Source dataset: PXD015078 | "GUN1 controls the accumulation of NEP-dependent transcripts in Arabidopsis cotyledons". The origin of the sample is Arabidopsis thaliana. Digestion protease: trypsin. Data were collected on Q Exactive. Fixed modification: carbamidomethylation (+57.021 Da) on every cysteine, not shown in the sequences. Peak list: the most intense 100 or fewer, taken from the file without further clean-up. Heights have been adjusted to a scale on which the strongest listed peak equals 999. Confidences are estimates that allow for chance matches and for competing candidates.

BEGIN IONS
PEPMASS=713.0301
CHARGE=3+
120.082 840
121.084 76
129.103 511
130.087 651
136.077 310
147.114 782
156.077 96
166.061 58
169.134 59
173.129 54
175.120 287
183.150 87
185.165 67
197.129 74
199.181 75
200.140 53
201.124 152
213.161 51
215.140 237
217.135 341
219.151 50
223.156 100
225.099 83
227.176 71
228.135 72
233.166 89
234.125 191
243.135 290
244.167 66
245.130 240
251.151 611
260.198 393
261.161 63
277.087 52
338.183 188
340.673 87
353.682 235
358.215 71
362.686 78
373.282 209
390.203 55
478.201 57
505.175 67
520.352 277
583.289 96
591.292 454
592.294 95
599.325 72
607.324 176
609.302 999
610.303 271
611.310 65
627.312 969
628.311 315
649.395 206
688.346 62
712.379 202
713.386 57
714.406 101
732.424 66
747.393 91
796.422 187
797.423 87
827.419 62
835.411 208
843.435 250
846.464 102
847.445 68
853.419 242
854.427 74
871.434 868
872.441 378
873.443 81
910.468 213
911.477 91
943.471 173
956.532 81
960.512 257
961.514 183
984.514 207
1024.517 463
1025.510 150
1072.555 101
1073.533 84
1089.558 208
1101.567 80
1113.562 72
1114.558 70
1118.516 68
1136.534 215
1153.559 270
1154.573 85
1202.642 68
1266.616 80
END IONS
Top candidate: LHSSTTPFLENNM[+15.9949]EFLIK
Estimated confidence: near certain, 99%
Alternatives: n/a
PTMs: oxidation on M13 | Elemental formula: C96H149N23O30S | Calculated mass: 2136.0561 Da | Intensity explained: 75% | Cleavages seen: 14 of 17 | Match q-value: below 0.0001 | Measured neutral mass: 2136.068 Da | Order not shown by the fragments: L1-H2, S4-T6
Annotation:
b(6)-18	609.302
b(6)	627.312
b(8)	871.434
imm(F)	120.082
y(1)	147.114
y(1)-17	130.087
b(2)	251.151
y(1)-18	129.103
y(8)	1024.517
y(2)	260.198
b(8) 13C	872.441
int. PF-28	217.135
b(6) 13C	628.311
int. LE	243.135
y(4)	520.352
b(6)-18 13C	610.303
y(9)	1153.559
y(8)-64	960.512
a(8)	843.435
b(8)-18	853.419
int. PF	245.130
int. LE-28	215.140
b(7)-18(2+)	353.682
y(9)-17	1136.534
y(7)	910.468
y(3)	373.282
y(9)-64	1089.558
b(9)	984.514
y(5)	649.395
b(3)	338.183
y(6)	796.422
y(8)-64 13C	961.514
a(2)	223.156
y(7) 13C	911.477
int. FL-28	233.166
y(6) 13C	797.423
int. HS	225.099
b(8) 13C2	873.443
b(7)(2+)	362.686
imm(F) 13C	121.084
int. LI-28	199.181
b(8)-18 13C	854.427
b(10)	1113.562
int. LI	227.176
int. PFL	358.215
b(10) 13C	1114.558
y(10)-64	1202.642
int. ENNM[+15.9949]	505.175
b(6)-18 13C2	611.310
int. FL	261.161
y(6)-17(2+)	390.203
int. M[+15.9949]E	277.087